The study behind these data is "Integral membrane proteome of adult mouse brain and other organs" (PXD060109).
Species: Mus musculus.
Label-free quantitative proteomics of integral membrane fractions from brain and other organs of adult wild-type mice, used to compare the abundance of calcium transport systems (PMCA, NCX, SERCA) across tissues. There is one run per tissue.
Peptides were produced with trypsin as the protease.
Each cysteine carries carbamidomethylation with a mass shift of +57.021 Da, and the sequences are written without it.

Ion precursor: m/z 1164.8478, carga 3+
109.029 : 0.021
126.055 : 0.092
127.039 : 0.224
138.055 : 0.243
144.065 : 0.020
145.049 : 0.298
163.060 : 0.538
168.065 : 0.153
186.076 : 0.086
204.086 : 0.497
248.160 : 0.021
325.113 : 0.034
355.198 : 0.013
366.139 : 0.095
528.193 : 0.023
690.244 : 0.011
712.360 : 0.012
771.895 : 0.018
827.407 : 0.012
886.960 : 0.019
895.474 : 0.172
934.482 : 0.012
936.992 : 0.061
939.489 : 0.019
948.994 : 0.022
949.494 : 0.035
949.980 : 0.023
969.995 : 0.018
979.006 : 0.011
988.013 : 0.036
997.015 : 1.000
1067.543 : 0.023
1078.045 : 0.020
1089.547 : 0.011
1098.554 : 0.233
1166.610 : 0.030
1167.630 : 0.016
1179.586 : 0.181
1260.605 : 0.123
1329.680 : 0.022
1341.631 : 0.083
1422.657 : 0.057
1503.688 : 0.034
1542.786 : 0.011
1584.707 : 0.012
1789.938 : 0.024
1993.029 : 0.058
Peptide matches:
1. VPTREENLQVYN(HexNAc2Hex8)VTK - very likely, 90%
Precursor error: +0.9 ppm
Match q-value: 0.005
Protein match: Triadin (Trdn, E9Q9K5)
Residues: 573-587
Measured neutral mass: 3491.522 Da
Order not shown by the fragments: V1-E6, N7-L8, N12-V13, T14-K15
Peak annotations: 248.16 y2; 712.36 b6; 939.49 b8; 1067.54 b9; 1166.61 b10; 1329.68 b11; 1542.79 b13; 771.90 b13 2+; 138.06 HexNAc fragment oxonium; 144.07 HexNAc fragment oxonium; 168.07 HexNAc-2H2O oxonium; 186.08 HexNAc-H2O oxonium; 204.09 HexNAc oxonium; 366.14 HexHexNAc oxonium; 528.19 Hex2HexNAc oxonium; 895.47 Y0 2+; 997.02 Y1 2+; 1098.55 Y2 2+; 1179.59 Y3 2+; 1260.61 Y4 2+; 1341.63 Y5 2+; 1789.94 Y0; 1993.03 Y1